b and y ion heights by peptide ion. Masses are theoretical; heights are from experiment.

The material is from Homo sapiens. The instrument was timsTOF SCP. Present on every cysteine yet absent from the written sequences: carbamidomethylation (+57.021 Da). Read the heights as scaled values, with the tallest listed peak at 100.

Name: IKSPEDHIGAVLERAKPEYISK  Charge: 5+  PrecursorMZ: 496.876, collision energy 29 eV
329.218: 97 "b3"
347.229: 60 "y3"
510.292: 61 "y4"
610.835: 96 "y10 2+"
667.377: 100 "y11 2+"
736.388: 72 "y6"
780.941: 96 "y14 2+"
807.400: 62 "b7"
837.483: 9 "y15 2+"

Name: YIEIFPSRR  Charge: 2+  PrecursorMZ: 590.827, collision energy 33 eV
277.155: 53 "b2"
406.197: 48 "b3"
515.305: 59 "y4"
519.281: 82 "b4"
662.373: 50 "y5"
763.403: 100 "b6"
775.457: 18 "y6"
904.500: 55 "y7"
1006.536: 46 "b8"

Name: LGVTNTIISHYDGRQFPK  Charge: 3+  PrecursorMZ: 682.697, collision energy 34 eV
270.181: 31 "b3"
366.711: 65 "y6 2+"
391.234: 81 "y3"
424.225: 67 "y7 2+"
485.272: 56 "b5"
574.286: 52 "y9 2+"
617.802: 93 "y10 2+"
674.344: 77 "y11 2+"
699.404: 43 "b7"
730.886: 73 "y12 2+"
764.399: 40 "b14 2+"
781.410: 100 "y13 2+"
812.488: 76 "b8"
838.431: 56 "y14 2+"
847.442: 40 "y7"
888.955: 78 "y15 2+"
967.000: 48 "y17 2+"
1010.505: 38 "y8"
1234.596: 24 "y10"
1347.680: 16 "y11"

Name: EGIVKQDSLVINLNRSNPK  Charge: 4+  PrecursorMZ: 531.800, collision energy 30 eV
244.166: 47 "y2"
445.241: 33 "y4"
471.759: 100 "y8 2+"
528.301: 62 "y9 2+"
577.836: 95 "y10 2+"
601.342: 33 "y5"
634.378: 57 "y11 2+"
715.385: 36 "y6"
735.407: 52 "y13 2+"
770.404: 42 "b7"
799.436: 73 "y14 2+"
828.469: 27 "y7"
840.476: 55 "b15 2+"
857.436: 44 "b8"
863.484: 52 "y15 2+"
942.512: 66 "y8"
970.520: 24 "b9"
1055.596: 35 "y9"
1154.664: 53 "y10"

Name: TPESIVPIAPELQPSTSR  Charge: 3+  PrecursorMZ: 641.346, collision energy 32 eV
415.182: 62 "b4"
450.231: 69 "y4"
507.764: 78 "y9 2+"
528.266: 100 "b5"
547.283: 90 "y5"
627.335: 52 "b6"
788.426: 65 "y7"
837.472: 90 "b8"
1014.521: 20 "y9"

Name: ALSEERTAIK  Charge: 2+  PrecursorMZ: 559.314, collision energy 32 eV
260.197: 77 "y2"
432.282: 63 "y4"
588.383: 75 "y5"
717.425: 100 "y6"
787.394: 56 "b7"
846.468: 53 "y7"
858.432: 81 "b8"
933.500: 61 "y8"
971.516: 72 "b9"
1046.584: 15 "y9"

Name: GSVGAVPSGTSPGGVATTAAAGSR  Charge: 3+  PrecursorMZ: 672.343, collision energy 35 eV
319.172: 77 "y3"
372.188: 62 "b5"
390.210: 46 "y4"
461.247: 56 "y5"
471.256: 73 "b6"
532.284: 34 "y6"
558.294: 100 "y13 2+"
633.331: 61 "y7"
655.341: 40 "b8"
712.362: 60 "b9"
734.379: 75 "y8"
772.887: 94 "y18 2+"
805.416: 47 "y9"
822.421: 90 "y19 2+"
900.442: 60 "b11"
1018.528: 66 "y12"

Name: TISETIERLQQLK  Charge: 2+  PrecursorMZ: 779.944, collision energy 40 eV
215.139: 54 "b2"
302.171: 77 "b3"
388.255: 93 "y3"
516.314: 61 "y4"
629.398: 79 "y5"
785.499: 100 "y6"
914.542: 91 "y7"
930.489: 94 "b8"
1027.626: 84 "y8"
1043.573: 78 "b9"
1171.632: 75 "b10"
1299.690: 95 "b11"
1344.748: 75 "y11"

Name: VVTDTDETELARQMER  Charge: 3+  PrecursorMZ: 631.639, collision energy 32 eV
300.192: 38 "b3"
395.703: 56 "y6 2+"
415.219: 50 "b4"
435.202: 21 "y3"
516.266: 15 "b5"
563.261: 26 "y4"
567.290: 61 "y9 2+"
631.812: 60 "y10 2+"
665.828: 36 "b12 2+"
689.325: 47 "y11 2+"
719.362: 52 "y5"
739.849: 35 "y12 2+"
795.377: 23 "b14 2+"
797.362: 40 "y13 2+"
847.886: 100 "y14 2+"
897.420: 42 "y15 2+"

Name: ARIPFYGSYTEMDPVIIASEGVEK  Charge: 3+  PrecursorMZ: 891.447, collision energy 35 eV
341.230: 19 "b3"
432.245: 68 "y4"
446.737: 63 "b8 2+"
473.266: 74 "y9 2+"
528.269: 96 "b9 2+"
561.288: 42 "y5"
571.327: 67 "y11 2+"
585.351: 69 "b5"
628.840: 100 "y12 2+"
643.314: 96 "b11 2+"
648.320: 96 "y6"
694.361: 61 "y13 2+"
708.834: 62 "b12 2+"
719.357: 59 "y7"
748.414: 15 "b6"
766.348: 79 "b13 2+"
809.406: 61 "y15 2+"
832.441: 64 "y8"
864.409: 96 "b15 2+"
892.468: 64 "b8"
920.951: 89 "b16 2+"
945.525: 64 "y9"
977.493: 76 "b17 2+"
1013.011: 73 "b18 2+"
1044.594: 66 "y10"
1055.531: 50 "b9"
1141.646: 46 "y11"
1149.559: 61 "b21 2+"
1156.579: 32 "b10"
1256.673: 52 "y12"
1285.621: 26 "b11"
1416.662: 15 "b12"

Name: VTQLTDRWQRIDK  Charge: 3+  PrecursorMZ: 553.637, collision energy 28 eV
329.182: 64 "b3"
501.286: 56 "y7 2+"
558.799: 59 "y8 2+"
609.323: 78 "y9 2+"
658.341: 56 "b6"
665.865: 71 "y10 2+"
729.894: 86 "y11 2+"
780.418: 100 "y12 2+"